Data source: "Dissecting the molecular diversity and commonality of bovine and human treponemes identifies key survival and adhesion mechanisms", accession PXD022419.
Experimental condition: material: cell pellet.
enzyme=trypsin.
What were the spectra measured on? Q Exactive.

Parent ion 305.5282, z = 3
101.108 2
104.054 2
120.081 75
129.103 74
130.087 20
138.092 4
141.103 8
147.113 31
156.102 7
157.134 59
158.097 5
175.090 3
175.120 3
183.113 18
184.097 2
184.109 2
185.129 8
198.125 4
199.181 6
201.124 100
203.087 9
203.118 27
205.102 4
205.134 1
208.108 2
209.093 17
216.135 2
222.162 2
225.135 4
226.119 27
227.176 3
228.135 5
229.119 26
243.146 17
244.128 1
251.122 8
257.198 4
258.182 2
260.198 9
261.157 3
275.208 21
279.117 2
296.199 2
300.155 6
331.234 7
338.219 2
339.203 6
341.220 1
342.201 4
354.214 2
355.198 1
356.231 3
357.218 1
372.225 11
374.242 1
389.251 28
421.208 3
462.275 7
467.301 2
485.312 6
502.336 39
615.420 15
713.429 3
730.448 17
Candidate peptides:
#1 ALDLLNKK, almost certain
Formula: C41H75N11O12
Theoretical neutral mass: 913.5597 Da
Precursor error: +3.4 ppm
Explained intensity: 44%
Bonds covered: 6 of 7
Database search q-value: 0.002
Neutral mass: 913.563 Da
Order taken from the database: A1-L2
Ion assignments:
immonium K 101.108
y1-H2O 129.103
y1-NH3 130.087
y1 147.113
a2 157.134
b2 185.129
y2-H2O 257.198
y2-NH3 258.182
y2 275.208
b3 300.155
internal LLN 341.220
internal LDL 342.201
internal LNK 356.231
y6-NH3^2+ 357.218
y3-NH3 372.225
y3 389.251
y4-NH3 485.312
y4 502.336
y5 615.420
y6 730.448